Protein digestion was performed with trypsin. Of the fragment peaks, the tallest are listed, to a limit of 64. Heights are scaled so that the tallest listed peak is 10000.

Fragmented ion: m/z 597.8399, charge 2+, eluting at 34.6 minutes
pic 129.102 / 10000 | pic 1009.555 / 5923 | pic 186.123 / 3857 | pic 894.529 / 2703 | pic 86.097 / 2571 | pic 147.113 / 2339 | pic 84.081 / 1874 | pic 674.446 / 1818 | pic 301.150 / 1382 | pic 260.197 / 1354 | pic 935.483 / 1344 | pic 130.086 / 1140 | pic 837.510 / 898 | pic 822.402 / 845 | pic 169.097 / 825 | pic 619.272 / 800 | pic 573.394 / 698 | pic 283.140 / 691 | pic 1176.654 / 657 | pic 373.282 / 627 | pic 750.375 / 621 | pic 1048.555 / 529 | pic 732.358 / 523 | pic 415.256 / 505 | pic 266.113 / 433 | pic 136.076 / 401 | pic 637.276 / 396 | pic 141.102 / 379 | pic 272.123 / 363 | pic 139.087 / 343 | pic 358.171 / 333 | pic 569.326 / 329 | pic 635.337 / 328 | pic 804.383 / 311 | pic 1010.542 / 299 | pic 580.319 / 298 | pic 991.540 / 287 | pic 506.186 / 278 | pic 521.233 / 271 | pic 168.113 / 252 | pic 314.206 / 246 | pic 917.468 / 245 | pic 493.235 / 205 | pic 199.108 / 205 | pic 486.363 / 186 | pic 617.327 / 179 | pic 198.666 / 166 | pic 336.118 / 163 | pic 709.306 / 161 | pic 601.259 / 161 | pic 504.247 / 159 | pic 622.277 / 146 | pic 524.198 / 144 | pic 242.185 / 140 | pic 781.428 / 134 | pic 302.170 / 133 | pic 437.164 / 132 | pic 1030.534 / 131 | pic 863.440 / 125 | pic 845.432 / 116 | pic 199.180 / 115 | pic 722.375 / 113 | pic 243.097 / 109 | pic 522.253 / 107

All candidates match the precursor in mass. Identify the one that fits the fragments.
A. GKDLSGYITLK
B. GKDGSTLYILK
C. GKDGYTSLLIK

Answer: C

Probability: 99%
What each peak is: y1-H2O = 129.102, y9 = 1009.555, b2 = 186.123, y8 = 894.529, imm L/I = 86.097, y1 = 147.113, imm K-NH3 = 84.081, y6 = 674.446, b3 = 301.150, y2 = 260.197, b9 = 935.483, y1-NH3 = 130.086, y7 = 837.510, b8 = 822.402, b2-NH3 = 169.097, y5 = 573.394, b3-H2O = 283.140, y3 = 373.282, b10 = 1048.555, TSLL internal = 415.256, imm Y = 136.076, b4 = 358.171, y10^2 = 569.326, b8-H2O = 804.383, y9-H2O = 991.540, b5 = 521.233, b2-H2O = 168.113, SLL internal = 314.206, b9-H2O = 917.468, y4 = 486.363, DGY internal = 336.118, b7 = 709.306, b6 = 622.277, y2-H2O = 242.185, TSL internal = 302.170, DGYT internal = 437.164